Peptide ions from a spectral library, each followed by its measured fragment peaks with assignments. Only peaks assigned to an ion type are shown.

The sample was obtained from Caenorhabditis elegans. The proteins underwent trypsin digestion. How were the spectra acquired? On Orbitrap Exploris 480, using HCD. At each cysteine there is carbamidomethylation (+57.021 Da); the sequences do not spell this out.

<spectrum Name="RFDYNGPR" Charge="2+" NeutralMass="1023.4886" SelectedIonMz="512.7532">
<x>120.080 136.075 157.108 158.091 175.118 255.144 312.162 329.190 419.202 503.746 504.235 606.295 696.307 721.321 736.304 753.328 850.372 868.396</x>
<height>108 157 115 121 187 82 101 46 361 138 999 438 141 134 106 118 63 300</height>
<ion>"imm(F)" "imm(Y)" "y1-H2O" "y1-NH3" "y1" "y2-NH3" "y3-NH3" "y3" "b3" "prec-H2O 2+" "prec-NH3 2+" "y5" "b5" "y6" "b6-NH3" "b6" "b7" "y7"</ion>
</spectrum>
Estimated confidence: 99%